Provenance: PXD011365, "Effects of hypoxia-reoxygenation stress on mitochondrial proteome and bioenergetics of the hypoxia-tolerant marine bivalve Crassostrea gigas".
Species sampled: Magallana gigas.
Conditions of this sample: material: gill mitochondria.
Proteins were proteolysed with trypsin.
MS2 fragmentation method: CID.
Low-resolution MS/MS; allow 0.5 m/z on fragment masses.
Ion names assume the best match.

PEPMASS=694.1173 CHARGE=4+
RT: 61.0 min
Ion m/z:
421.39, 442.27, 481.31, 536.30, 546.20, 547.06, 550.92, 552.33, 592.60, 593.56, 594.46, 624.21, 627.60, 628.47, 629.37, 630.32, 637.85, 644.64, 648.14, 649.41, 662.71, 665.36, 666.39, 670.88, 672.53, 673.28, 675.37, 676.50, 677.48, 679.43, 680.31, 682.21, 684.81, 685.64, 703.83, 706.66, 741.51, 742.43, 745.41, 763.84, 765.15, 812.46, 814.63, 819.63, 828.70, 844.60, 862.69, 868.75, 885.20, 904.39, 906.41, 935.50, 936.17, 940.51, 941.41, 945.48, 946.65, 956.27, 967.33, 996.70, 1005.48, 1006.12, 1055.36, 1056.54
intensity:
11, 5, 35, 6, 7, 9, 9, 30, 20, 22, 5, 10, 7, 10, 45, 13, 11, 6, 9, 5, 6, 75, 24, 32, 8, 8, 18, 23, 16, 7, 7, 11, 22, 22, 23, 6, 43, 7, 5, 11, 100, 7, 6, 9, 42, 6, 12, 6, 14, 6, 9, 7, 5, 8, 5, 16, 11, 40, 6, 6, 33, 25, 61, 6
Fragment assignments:
481.31,y4
552.33,y5 +A
665.36,y6 +I
706.66,y13++
763.84,y14++ +D
828.70,y15++ +E
885.20,y16++ +I
935.50,y17++ +T
904.39,b8
682.21,b12++
906.41,b16++
956.27,b17++ +V
637.85,b17+++
670.88,b18+++ +V
1055.36,b19++ +V
703.83,b19+++
741.51,b20+++ +I
765.15,b21+++ +A
945.48,y9-NH3
624.21,y17+++ or b11++
819.63,b22+++ or y15-H2O++
1005.48,b9 or b18++
666.39,y6 M+1
946.65,y9-NH3 M+1
Likeliest peptide: AVTKDELFTIEDSHPQVVVIAYNGK - near certain, 99%
Calculated mass: 2772.4334 Da
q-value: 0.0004
Neutral mass: 2772.440 Da
Residues the ladder does not order: A1-F8, S13-Q16, Y22-K25